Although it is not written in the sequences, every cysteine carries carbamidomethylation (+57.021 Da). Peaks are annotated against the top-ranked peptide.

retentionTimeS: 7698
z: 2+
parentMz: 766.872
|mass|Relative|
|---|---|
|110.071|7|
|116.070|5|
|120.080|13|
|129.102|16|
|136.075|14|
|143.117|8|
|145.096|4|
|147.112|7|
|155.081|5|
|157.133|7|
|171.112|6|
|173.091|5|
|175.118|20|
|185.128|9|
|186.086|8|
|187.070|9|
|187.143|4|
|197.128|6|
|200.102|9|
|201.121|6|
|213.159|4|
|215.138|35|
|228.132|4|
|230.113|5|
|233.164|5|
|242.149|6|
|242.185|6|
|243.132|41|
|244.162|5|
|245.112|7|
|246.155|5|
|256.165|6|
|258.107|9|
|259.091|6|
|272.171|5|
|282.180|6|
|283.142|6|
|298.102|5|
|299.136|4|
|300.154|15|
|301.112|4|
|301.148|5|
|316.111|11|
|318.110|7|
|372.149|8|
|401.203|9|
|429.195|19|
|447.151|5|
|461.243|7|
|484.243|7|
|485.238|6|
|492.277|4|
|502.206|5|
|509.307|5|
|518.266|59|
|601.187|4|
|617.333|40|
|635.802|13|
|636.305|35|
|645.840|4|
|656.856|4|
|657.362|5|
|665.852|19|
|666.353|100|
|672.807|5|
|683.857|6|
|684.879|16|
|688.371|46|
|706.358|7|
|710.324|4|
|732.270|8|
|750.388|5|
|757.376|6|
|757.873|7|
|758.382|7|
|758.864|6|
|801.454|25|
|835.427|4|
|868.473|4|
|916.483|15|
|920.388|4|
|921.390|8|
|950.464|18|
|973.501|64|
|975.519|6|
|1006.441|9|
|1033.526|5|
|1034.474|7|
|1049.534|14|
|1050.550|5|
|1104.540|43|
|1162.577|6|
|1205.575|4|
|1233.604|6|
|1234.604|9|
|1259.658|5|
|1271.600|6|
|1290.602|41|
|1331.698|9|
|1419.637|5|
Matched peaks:
internal AV-CO 143.117
internal LA-CO 157.133
internal AV 171.112
y1 175.118
internal LA 185.128
internal EG 187.070
internal QA 200.102
a2 215.138
internal AVG 228.132
b2 243.132
y2 246.155
internal EGE-H2O 298.102
b3 300.154
internal EGE 316.111
internal GEM 318.110
a4 401.203
b4 429.195
internal EGEM 447.151
y4 461.243
y5 518.266
y6 617.333
y7 688.371
y14 2+ 710.324
y8 801.454
y9 916.483
y10 973.501
y11 1104.540
y13 1290.602
y14 1419.637
Candidates, best first:
- IEGEMGDLAVGSQAR (0.99)
Calculated monoisotopic mass: 1531.7301 Da
Backbone bonds with an ion: 13 of 14
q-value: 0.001

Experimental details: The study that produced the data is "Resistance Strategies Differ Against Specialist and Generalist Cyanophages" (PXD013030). Sample conditions: organism: Synechococcus; treatment: cyanophage infection. Digested with trypsin. Instrument: Q Exactive (fragmentation by HCD).